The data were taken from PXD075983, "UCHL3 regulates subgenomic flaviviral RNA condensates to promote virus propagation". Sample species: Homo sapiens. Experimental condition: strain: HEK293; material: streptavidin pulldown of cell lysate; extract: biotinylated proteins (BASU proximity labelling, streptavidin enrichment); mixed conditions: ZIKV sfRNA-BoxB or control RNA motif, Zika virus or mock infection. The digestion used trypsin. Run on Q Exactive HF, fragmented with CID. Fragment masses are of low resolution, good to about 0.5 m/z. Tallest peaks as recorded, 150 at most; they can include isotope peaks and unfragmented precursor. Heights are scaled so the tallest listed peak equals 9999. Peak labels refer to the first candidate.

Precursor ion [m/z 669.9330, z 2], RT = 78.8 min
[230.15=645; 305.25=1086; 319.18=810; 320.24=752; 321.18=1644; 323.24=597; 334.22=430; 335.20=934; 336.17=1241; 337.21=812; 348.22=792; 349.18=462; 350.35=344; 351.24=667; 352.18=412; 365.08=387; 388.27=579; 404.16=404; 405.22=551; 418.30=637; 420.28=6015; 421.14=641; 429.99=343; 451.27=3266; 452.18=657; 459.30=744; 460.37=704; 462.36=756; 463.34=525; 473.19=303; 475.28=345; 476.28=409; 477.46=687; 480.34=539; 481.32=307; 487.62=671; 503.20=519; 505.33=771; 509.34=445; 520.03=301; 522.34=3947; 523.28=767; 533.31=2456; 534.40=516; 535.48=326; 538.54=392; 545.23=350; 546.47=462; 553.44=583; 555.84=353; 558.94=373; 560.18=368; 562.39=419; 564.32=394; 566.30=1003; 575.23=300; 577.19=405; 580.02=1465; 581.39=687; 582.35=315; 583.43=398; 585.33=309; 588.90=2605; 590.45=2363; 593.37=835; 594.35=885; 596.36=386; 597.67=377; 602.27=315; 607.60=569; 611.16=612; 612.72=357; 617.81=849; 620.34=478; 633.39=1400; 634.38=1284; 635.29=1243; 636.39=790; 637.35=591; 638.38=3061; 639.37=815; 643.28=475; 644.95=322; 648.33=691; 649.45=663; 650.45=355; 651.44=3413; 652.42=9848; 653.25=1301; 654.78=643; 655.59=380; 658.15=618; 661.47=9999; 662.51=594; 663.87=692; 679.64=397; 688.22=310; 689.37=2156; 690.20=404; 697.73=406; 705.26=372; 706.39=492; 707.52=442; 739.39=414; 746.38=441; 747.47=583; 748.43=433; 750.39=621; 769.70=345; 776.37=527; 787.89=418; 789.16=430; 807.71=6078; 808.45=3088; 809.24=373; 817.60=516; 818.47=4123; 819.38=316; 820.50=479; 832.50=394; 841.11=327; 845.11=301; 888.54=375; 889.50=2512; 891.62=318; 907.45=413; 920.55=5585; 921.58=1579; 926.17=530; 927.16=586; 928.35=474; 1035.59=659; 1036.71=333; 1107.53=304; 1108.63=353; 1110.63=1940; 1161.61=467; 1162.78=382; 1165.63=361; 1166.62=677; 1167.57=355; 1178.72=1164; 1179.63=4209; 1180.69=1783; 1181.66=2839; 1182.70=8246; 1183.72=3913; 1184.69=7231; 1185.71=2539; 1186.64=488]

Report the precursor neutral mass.
It comes to 1337.851 Da, via (m/z − 1.00728) × 2.

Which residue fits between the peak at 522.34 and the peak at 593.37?
The gap comes to 71.03. The residue that fits is alanine (A), residue mass 71.04.

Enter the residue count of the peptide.
Residues: 7.

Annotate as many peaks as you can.
b1 (418.30) | y1 (451.27) | y1 M+1 (452.18) | y2 (522.34) | y2 M+1 (523.28) | y3 (593.37) | b3 (633.39) | y4-NH3 (689.37) | y4-NH3 M+1 (690.20) | y4 (706.39) | b4 (746.38) | y5 (807.71) | b5 (817.60) | b6 (888.54)

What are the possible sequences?
(+304.21)-LNTLAAK(+304.21) - 95%

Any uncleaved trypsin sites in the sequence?
None.

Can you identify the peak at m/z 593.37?
The ion y3 gives the peak at m/z 593.37; it corresponds to the last 3 residues (AAK), charge 1+.